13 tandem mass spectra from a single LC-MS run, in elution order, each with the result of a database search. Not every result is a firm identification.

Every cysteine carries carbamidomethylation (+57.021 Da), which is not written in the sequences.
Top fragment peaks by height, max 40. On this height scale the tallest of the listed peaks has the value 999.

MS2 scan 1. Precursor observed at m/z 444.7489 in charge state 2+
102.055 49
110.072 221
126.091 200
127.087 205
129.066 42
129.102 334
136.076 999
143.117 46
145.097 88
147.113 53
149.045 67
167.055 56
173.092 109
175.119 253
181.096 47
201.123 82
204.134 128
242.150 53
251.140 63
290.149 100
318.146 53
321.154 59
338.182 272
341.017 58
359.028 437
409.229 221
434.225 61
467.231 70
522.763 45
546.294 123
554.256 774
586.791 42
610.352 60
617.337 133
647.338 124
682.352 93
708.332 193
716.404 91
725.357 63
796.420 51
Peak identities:
175.119: y1
546.294: y5
617.337: y6
716.404: y7
173.092: b2
145.097: a2
Sequence: TAVASGVQR
How sure: 0.85
Cleavages seen: 4 of 8 | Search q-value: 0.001 | Organism: Streptomyces coelicolor | Measured neutral mass: 887.483 Da

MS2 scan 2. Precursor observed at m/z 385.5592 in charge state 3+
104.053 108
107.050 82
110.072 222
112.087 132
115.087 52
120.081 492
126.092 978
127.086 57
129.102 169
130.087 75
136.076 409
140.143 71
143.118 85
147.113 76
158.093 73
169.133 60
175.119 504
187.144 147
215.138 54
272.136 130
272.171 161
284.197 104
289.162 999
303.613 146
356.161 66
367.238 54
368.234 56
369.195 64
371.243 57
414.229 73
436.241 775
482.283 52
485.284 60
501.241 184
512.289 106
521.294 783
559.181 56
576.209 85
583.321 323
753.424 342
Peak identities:
175.119: y1
289.162: y2
501.241: y4
436.241: y7++
521.294: y8++
284.197: b2
158.093: y1-NH3
272.136: y2-NH3
512.289: y8-H2O++
367.238: b3-H2O
187.144: internal TL-CO
215.138: internal TL
371.243: internal TLR
112.087: Imm-R-NH3
126.092: Imm-K(ac)-NH3
143.118: Imm-K(ac)
Sequence: LK[Acetyl]TLRPDNR
How sure: 0.85
Cleavages seen: 5 of 8 | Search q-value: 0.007 | Organism: Streptomyces coelicolor | Measured neutral mass: 1153.656 Da

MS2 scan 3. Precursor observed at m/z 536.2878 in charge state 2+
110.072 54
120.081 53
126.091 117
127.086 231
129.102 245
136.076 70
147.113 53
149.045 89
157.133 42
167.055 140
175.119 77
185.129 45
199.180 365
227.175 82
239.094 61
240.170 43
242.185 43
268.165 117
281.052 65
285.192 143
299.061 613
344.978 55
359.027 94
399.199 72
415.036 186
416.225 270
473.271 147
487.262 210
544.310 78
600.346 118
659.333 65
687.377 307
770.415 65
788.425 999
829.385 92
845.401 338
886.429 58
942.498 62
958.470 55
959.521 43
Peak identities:
147.113: y1
473.271: y5
544.310: y6
659.333: y7
845.401: y9
958.470: y10
227.175: b2
129.102: y1-H2O
199.180: a2
Sequence: LLGEDAPSAAK
How sure: 0.95
Cleavages seen: 6 of 10 | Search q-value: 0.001 | Organism: Streptomyces coelicolor | Measured neutral mass: 1070.561 Da

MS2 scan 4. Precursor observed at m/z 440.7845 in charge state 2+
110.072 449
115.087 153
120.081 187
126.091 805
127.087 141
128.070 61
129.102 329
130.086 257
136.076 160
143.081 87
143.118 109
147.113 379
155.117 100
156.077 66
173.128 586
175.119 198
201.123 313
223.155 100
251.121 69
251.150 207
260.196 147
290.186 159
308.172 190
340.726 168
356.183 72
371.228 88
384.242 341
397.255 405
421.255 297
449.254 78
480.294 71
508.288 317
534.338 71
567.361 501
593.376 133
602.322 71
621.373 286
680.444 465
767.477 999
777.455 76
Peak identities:
147.113: y1
260.196: y2
397.255: y3
567.361: y4
680.444: y5
340.726: y5++
767.477: y6
384.242: y6++
201.123: b2
621.373: b5
129.102: y1-H2O
130.086: y1-NH3
173.128: a2
593.376: a5
223.155: internal HI-CO
251.150: internal HI
308.172: internal K[Acetyl]H
371.228: internal SLK[Acetyl]
421.255: internal LK[Acetyl]H
508.288: internal SLK[Acetyl]H
534.338: internal LK[Acetyl]HI
110.072: Imm-H
126.091: Imm-K(ac)-NH3
143.118: Imm-K(ac)
Sequence: LSLK[Acetyl]HIK
How sure: 0.98
Cleavages seen: 6 of 6 | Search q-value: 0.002 | Organism: Streptomyces coelicolor | Measured neutral mass: 879.554 Da

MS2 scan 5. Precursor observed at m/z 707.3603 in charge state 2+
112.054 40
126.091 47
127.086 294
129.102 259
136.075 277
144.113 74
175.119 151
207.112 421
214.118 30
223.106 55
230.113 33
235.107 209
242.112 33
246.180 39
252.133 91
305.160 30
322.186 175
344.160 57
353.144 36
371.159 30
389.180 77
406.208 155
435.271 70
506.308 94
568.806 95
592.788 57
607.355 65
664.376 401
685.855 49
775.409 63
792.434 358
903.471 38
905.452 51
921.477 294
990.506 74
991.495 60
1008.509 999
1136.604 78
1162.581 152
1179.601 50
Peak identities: none
Sequence: unknown
Measured neutral mass: 1412.706 Da

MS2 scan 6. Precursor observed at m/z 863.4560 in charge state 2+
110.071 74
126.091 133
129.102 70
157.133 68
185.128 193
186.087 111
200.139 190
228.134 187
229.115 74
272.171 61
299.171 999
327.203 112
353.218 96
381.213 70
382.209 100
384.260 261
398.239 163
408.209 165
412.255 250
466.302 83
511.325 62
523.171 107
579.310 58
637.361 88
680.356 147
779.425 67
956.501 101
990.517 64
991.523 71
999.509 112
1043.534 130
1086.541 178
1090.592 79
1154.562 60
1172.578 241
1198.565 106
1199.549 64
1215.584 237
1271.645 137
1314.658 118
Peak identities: none
Sequence: none found
Measured neutral mass: 1724.897 Da

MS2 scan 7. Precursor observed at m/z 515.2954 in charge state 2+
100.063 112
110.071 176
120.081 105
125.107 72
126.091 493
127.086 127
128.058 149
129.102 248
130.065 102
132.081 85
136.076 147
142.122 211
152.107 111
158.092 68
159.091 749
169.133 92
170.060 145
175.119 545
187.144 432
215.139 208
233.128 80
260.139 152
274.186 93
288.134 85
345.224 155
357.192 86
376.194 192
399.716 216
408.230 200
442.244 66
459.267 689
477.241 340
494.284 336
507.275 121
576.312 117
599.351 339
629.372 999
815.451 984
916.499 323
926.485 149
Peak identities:
175.119: y1
274.186: y2
345.224: y3
459.267: y4
629.372: y5
815.451: y6
408.230: y6++
916.499: y7
215.139: b2
158.092: y1-NH3
442.244: y4-NH3
399.716: y6-NH3++
187.144: a2
260.139: internal TW-CO
288.134: internal TW
357.192: internal WK[Acetyl]
126.091: Imm-K(ac)-NH3
159.091: Imm-W
Sequence: LTWK[Acetyl]NAVR
How sure: 0.99
Cleavages seen: 7 of 7 | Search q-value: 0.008 | Organism: Streptomyces coelicolor | Measured neutral mass: 1028.576 Da

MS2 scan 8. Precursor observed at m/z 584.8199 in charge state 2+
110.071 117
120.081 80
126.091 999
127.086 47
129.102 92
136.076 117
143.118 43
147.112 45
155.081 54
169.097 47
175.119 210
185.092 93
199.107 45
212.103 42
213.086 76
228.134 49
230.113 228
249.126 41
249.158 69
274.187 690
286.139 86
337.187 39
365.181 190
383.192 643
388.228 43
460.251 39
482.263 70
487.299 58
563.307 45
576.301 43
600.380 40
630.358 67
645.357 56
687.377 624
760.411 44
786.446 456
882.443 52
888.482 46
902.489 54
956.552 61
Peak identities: none
Sequence: unassigned
Measured neutral mass: 1167.625 Da

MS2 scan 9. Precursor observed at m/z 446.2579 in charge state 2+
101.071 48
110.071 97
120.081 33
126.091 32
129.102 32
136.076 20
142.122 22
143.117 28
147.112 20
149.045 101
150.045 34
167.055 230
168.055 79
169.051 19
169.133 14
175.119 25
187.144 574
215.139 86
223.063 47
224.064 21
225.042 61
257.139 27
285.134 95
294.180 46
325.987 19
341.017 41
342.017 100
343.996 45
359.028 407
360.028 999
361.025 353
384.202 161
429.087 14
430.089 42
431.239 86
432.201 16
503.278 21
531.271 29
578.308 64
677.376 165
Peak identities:
147.112: y1
294.180: y2
431.239: y3
578.308: y4
677.376: y5
215.139: b2
129.102: y1-H2O
187.144: a2
384.202: internal VFH
432.201: internal FHF
531.271: internal VFHF
110.071: Imm-H
120.081: Imm-F
Sequence: TIVFHFK
How sure: 0.85
Cleavages seen: 5 of 6 | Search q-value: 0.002 | Organism: Streptomyces coelicolor | Measured neutral mass: 890.501 Da

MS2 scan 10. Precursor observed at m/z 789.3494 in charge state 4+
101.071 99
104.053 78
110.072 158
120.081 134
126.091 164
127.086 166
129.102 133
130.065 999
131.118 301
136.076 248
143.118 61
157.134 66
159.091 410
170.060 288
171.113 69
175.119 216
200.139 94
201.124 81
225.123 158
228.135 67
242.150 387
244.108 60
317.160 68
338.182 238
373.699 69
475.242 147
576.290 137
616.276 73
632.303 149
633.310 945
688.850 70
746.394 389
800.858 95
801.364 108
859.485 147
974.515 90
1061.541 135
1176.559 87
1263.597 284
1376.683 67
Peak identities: none
Sequence: no confident match
Measured neutral mass: 3153.368 Da

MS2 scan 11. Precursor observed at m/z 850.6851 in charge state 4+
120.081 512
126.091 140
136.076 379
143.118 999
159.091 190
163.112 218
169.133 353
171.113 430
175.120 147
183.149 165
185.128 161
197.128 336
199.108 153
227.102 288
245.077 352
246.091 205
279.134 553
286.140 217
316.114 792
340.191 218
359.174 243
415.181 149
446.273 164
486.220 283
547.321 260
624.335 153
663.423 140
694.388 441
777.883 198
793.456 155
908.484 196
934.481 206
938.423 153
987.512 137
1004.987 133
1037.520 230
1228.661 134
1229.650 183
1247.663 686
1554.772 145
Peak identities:
175.120: y1
446.273: y4
547.321: y5
694.388: y6
793.456: y7
908.484: y8
1037.520: y9
1247.663: y11
624.335: y11++
934.481: y24+++
171.113: b2
286.140: b3
415.181: b4
486.220: b5
1229.650: y11-H2O
143.118: a2
185.128: internal AI
199.108: internal PE-CO
227.102: internal PE
245.077: internal DE
316.114: internal DEA
120.081: Imm-F
Sequence: AVDEAIPEPERDVDKPFLMPIEDVFTITGR
How sure: 0.90
Cleavages seen: 13 of 29 | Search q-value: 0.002 | Organism: Streptomyces coelicolor | Measured neutral mass: 3398.711 Da

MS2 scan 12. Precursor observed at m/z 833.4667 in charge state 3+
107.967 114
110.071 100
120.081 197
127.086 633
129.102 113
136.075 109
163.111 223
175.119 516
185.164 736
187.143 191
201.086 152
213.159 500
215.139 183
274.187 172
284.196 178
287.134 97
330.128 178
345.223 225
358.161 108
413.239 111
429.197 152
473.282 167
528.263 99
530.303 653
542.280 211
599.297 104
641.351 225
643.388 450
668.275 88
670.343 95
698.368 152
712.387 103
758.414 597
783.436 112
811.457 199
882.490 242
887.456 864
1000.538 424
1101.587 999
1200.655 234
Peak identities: none
Sequence: unidentified
Measured neutral mass: 2497.378 Da

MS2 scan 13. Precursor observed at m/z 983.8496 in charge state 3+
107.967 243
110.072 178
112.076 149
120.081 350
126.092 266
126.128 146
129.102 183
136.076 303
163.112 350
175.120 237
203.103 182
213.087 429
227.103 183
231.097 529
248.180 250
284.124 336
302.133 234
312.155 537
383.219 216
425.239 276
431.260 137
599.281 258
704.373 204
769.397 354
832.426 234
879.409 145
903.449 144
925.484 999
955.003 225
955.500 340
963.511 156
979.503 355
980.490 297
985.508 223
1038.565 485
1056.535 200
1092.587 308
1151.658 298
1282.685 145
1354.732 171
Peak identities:
175.120: y1
383.219: y3
599.281: y5
769.397: y6
925.484: y8
1038.565: y9
1151.658: y10
1282.685: y11
955.003: y17++
231.097: b2
302.133: b3
213.087: b2-H2O
284.124: b3-H2O
203.103: a2
227.103: internal PE
312.155: internal PDV
425.239: internal PDVL
110.072: Imm-H
126.092: Imm-K(ac)-NH3
955.500: y17++ isotope
Sequence: TEAPDVLLTTPESLEAMLIGVK[Acetyl]TDHAR
How sure: 0.90
Cleavages seen: 11 of 26 | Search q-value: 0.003 | Organism: Streptomyces coelicolor | Measured neutral mass: 2948.527 Da

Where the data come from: Sample organism: Streptomyces coelicolor. Mycelium from TSB with 50 mM glucose was lysed in urea buffer with deacetylase inhibitors, TCA-precipitated and trypsin-digested. Acetyl- or succinyl-lysine peptides were enriched with antibody beads and run by nanoLC-MS/MS, data-dependent top 20, on a Q Exactive Orbitrap. Experimental condition: strain: M145; material: mycelium cells; medium: TSB with 50 mM glucose; time: log phase, 2 days. The protease here was trypsin. The peptide ions were fragmented by HCD; the mass spectrometer was Q Exactive HF-X.